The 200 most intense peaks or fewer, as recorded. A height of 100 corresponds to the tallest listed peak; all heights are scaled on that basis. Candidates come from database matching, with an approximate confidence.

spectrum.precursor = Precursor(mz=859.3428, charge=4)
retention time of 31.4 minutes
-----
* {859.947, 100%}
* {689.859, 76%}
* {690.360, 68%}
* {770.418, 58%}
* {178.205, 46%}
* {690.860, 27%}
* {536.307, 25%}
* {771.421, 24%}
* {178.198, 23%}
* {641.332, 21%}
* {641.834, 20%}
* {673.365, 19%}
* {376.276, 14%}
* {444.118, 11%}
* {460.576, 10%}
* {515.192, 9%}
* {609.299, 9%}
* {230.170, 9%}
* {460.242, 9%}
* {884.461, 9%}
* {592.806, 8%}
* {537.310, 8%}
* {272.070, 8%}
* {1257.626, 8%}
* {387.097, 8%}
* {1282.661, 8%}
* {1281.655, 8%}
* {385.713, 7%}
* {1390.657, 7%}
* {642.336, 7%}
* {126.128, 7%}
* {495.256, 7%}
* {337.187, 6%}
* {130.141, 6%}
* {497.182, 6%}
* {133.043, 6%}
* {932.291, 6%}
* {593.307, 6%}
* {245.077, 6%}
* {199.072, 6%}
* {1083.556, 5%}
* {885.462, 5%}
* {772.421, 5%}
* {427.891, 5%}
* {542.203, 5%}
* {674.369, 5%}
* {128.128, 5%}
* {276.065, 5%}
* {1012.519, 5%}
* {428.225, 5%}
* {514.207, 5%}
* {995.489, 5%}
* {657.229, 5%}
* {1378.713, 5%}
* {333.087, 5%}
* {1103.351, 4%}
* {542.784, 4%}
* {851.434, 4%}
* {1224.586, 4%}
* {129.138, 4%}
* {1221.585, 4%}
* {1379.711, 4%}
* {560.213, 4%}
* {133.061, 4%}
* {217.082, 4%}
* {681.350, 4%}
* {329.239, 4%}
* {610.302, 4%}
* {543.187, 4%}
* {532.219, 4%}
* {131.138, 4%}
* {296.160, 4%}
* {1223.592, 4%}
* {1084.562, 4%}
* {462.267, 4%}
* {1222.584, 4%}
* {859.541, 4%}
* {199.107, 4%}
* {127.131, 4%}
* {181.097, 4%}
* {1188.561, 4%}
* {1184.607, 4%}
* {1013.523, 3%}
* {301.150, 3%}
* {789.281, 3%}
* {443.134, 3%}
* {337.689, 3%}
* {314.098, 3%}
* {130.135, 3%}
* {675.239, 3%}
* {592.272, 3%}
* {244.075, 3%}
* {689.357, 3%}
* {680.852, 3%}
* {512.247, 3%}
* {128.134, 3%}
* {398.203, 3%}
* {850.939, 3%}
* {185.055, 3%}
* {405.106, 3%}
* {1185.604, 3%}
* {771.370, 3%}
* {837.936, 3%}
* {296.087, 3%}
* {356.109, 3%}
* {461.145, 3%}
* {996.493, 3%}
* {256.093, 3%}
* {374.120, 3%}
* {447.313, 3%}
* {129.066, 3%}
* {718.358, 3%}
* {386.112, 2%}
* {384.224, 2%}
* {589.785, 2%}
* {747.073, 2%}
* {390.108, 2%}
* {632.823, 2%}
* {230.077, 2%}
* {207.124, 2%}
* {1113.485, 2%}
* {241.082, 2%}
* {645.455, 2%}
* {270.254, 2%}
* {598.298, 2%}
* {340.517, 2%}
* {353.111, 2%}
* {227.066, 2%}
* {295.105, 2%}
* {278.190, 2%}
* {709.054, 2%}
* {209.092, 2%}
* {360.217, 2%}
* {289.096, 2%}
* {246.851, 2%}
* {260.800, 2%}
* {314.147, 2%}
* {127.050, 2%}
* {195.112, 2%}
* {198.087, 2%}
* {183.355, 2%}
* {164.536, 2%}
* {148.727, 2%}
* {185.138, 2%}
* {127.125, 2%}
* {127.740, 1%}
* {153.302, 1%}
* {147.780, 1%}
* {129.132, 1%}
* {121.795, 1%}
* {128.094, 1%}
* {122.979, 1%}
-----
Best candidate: QC[+57.0215]DGVDNC[+57.0215]GDGTDEEDC[+57.0215]EPPTAQNPHC[+57.0215]K[+229.1629]
Confidence in the match: secure, 99%
PTMs: carbamidomethylation on C2, carbamidomethylation on C8, carbamidomethylation on C17, carbamidomethylation on C27 and a TMT 6/10/11-plex tag on K28 | Calculated monoisotopic mass: 3433.3390 Da | Precursor mass error: +0.9 ppm | Share of listed intensity explained: 68% | Bonds covered: 15 of 27 | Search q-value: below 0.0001 | Order not fixed by the main ion series: Q1-C2, D3-G4, C8-E18
Labelled peaks:
y10++: 689.859
y10++ 13C: 690.360
y4: 770.418
y10++ 13C2: 690.860
y2: 536.307
y4 13C: 771.421
y9++: 641.332
y9++ 13C: 641.834
y3: 673.365
y1: 376.276
b4-NH3: 444.118
y10+++ 13C: 460.576
PPTAQN internal: 609.299
whole tag: 230.170
y10+++: 460.242
y5: 884.461
y8++: 592.806
y2 13C: 537.310
b2-NH3: 272.070
b3-NH3: 387.097
y9 13C: 1282.661
y9: 1281.655
y4++: 385.713
y9++ 13C2: 642.336
reporter ion: 126.128
PPTAQ internal: 495.256
y3++: 337.187
reporter ion: 130.141
imm C(cam): 133.043
b8-NH3: 932.291
y8++ 13C: 593.307
DE internal: 245.077
TD-H2O internal: 199.072
y7: 1083.556
y5 13C: 885.462
y4 13C2: 772.421
y9+++: 427.891
b5-H2O: 542.203
y3 13C: 674.369
reporter ion: 128.128
C[+57.0215]D internal: 276.065
y6: 1012.519
y9+++ 13C: 428.225
y6-NH3: 995.489
b6-H2O: 657.229
y10: 1378.713
C[+57.0215]DG internal: 333.087
b10-H2O: 1103.351
reporter ion: 129.138
y10 13C: 1379.711
b5: 560.213
TD internal: 217.082
y10-NH3++: 681.350
PPTAQN internal 13C: 610.302
b5-NH3: 543.187
a5: 532.219
reporter ion: 131.138
PPT internal: 296.160
y7 13C: 1084.562
PT internal: 199.107
reporter ion: 127.131
PT-H2O internal: 181.097
y8: 1184.607
y6 13C: 1013.523
TAQ internal: 301.150
b7: 789.281
b4-H2O: 443.134
y3++ 13C: 337.689
reporter ion: 130.135
b6: 675.239
y10-H2O++: 680.852
PTAQN internal: 512.247
reporter ion: 128.134
PTAQ internal: 398.203
EDC[+57.0215] internal: 405.106
y8 13C: 1185.604
DEE-H2O internal: 356.109
b4: 461.145
y6-NH3 13C: 996.493
DEE internal: 374.120
b3-H2O: 386.112
DNC[+57.0215] internal: 390.108
y9-NH3++: 632.823
DN internal: 230.077
DE-H2O internal: 227.066
b2: 289.096
AQN internal: 314.147
PP internal: 195.112
reporter ion: 127.125
reporter ion: 129.132

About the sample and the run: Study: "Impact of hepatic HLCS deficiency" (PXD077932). In terms of species, the sample is from Mus musculus. Conditions of this sample: run type: fraction series; material: liver; genotype: Hlcs floxed; time: 24 h fasted; tmt mix: eGFP-injected control and iCre-injected Hlcs liver knockout; fraction: 23. Enzymatic digestion was performed using trypsin. Instrument used: Orbitrap Fusion Lumos. Fragmentation used: HCD.